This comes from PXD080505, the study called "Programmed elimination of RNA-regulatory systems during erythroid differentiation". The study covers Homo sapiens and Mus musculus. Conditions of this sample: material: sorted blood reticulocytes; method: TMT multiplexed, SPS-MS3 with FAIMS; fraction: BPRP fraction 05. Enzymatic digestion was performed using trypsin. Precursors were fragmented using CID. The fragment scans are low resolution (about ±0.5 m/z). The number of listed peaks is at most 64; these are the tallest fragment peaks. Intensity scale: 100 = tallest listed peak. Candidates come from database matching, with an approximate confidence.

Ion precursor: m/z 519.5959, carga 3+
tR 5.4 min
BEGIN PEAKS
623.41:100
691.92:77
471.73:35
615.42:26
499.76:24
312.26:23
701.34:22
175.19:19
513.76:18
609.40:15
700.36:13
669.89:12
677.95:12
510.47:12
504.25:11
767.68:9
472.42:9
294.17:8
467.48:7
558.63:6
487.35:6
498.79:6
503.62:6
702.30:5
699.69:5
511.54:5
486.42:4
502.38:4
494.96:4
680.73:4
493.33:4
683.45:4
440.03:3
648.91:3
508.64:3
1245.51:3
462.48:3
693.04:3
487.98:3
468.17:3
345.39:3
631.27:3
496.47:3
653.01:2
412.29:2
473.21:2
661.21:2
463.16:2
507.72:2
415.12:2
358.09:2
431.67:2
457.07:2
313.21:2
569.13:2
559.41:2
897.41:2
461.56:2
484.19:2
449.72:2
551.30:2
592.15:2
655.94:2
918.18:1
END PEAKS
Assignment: unidentified
Observed mass: 1555.766 Da